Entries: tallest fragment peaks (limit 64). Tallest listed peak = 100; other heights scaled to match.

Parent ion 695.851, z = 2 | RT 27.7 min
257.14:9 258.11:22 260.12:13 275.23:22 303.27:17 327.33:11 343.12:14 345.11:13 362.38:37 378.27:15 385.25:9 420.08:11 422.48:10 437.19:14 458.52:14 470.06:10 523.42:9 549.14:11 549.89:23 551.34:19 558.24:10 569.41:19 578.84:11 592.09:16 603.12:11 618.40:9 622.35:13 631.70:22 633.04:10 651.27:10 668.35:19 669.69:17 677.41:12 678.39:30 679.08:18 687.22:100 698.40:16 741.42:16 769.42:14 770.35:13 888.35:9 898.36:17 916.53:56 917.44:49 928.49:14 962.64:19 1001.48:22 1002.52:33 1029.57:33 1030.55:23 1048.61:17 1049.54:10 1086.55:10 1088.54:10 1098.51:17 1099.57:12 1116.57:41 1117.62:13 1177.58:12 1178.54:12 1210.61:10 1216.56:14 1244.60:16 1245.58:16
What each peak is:
m/z 275.23: y2
m/z 362.38: y3
m/z 622.35: y5
m/z 1048.61: y9
m/z 603.12: y10^2+
m/z 343.12: b3
m/z 569.41: b5
m/z 698.40: b6
m/z 769.42: b7
m/z 916.53: b8
m/z 1029.57: b9
m/z 1116.57: b10
m/z 1244.60: b11
m/z 257.14: y2-H2O
m/z 551.34: b5-H2O
m/z 1098.51: b10-H2O
m/z 741.42: a7
m/z 687.22: precursor-H2O^2+
m/z 1049.54: y9 M+1
m/z 1117.62: b10 M+1
ID: EGRPEEAFLSQK
Conf.: 99%
Chemical formula: C60H95N17O21 | Calculated mass: 1389.6888 Da | Share of listed intensity explained: 42% | Bond coverage: 9 of 11 | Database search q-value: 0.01 | Precursor neutral mass: 1389.687 Da

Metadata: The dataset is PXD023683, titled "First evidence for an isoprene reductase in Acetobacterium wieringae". Sample details: organism: enrichment culture (Acetobacterium wieringae and Comamonas sp.); material: cells; medium: H2/bicarbonate minimal medium; treatment: no isoprene; time: 10 days. The protease used was trypsin. Recorded with HCD fragmentation (instrument: Orbitrap Fusion Lumos). Fragments were measured at unit resolution, so match them within 0.5 m/z.